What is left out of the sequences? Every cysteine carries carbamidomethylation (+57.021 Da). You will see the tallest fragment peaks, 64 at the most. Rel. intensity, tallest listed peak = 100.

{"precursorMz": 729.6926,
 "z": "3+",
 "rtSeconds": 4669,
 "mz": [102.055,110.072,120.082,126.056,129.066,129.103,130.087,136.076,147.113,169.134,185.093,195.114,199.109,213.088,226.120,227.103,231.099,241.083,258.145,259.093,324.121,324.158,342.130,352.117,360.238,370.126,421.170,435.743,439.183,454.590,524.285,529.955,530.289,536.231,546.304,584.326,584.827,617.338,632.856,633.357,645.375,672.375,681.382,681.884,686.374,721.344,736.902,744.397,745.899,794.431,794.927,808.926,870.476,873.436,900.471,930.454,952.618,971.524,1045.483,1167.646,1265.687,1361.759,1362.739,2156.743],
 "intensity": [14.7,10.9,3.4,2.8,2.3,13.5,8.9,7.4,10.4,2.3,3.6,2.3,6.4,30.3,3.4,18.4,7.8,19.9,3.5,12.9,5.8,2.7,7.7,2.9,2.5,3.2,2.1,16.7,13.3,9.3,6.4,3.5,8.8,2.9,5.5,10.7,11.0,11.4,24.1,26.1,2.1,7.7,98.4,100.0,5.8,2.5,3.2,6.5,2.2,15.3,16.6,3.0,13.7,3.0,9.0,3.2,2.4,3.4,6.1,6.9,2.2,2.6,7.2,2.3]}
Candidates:
- EEEPDPEPPPVTPQVGEGRK, confident
Modified residues: none
Theoretical neutral mass: 2186.0491 Da
Precursor mass error: +3.1 ppm
Source protein: Nonsense-mediated mRNA decay factor SMG5 (SMG5, Q9UPR3)
Measured neutral mass: 2186.056 Da
Fragment matches: 102.055 -> a1, 129.103 -> y1-H2O, 130.087 -> y1-NH3, 147.113 -> y1, 185.093 -> internal PD-CO, 195.114 -> internal PP, 199.109 -> internal TP, 213.088 -> internal PD, 226.120 -> internal PQ, 227.103 -> internal EP, 231.099 -> a2, 241.083 -> b2-H2O, 259.093 -> b2, 324.121 -> internal EPD-H2O, 324.158 -> internal PEP, 342.130 -> internal EPD, 360.238 -> y3, 370.126 -> b3-H2O, 435.743 -> y8++, 439.183 -> internal EPDP, 546.304 -> y5, 584.326 -> y11++, 584.827 -> y11++ 13C, 632.856 -> y12++, 633.357 -> y12++ 13C, 645.375 -> y6, 672.375 -> y13-H2O++, 681.382 -> y13++, 681.884 -> y13++ 13C, 736.902 -> y14-H2O++, 745.899 -> y14++, 794.431 -> y15++, 794.927 -> y15++ 13C, 870.476 -> y8, 900.471 -> y17++, 971.524 -> y9, 1167.646 -> y11, 1361.759 -> y13

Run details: Sampled organism(s): Homo sapiens. Sample conditions: method: Q Exactive, LC-MS/MS. Digestion enzyme: trypsin. Fragment ions were generated by HCD.